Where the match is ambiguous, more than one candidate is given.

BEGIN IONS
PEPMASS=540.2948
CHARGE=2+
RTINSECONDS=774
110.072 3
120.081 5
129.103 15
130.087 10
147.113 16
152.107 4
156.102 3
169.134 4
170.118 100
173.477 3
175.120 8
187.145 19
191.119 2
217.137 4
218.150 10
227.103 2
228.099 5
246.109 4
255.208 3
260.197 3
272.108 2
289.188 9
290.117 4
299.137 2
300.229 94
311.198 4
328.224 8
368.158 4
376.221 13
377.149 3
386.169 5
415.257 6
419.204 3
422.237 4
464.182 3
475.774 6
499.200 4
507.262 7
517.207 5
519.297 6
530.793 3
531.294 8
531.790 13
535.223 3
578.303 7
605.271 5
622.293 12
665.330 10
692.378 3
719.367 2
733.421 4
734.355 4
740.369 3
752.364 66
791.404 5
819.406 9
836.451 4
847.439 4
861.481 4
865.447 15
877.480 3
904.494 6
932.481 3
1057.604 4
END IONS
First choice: K[hydroxyisobutyryl]LSSAMSAAK, 0.90
Modifications: hydroxyisobutyrylation on K1 | Theoretical neutral mass: 1078.5692 Da | Precursor error: +5.4 ppm | Intensity explained: 57% | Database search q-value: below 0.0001 | Protein match: Malate dehydrogenase, cytoplasmic (Mdh1, P14152) | Location: 239-248 | Protein's organism: Mus musculus | Order not shown by the fragments: none
Fragment annotation: {"300.23": "a2", "752.36": "y8", "187.15": "a1", "147.11": "y1", "865.45": "y9", "129.10": "y1-H2O", "376.22": "y4", "218.15": "y2", "665.33": "y7", "130.09": "y1-NH3", "289.19": "y3", "531.29": "prec-H2O^2", "328.22": "b2", "507.26": "y5", "578.30": "y6", "415.26": "b3", "791.40": "b7", "228.10": "int(SSA-H2O)", "246.11": "int(SSA)", "311.20": "b2-NH3", "847.44": "y9-H2O", "290.12": "int(SAM)", "734.36": "y8-H2O", "377.15": "int(SSAM)", "272.11": "int(SAM-H2O)"}

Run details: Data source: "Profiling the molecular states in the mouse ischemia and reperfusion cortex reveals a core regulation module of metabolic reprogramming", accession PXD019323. Derived from Mus musculus. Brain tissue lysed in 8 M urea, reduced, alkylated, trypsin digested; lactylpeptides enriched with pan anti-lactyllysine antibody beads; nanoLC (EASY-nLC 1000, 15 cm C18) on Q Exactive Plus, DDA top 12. The sample was digested using trypsin. MS/MS on Q Exactive Plus, fragmentation by HCD.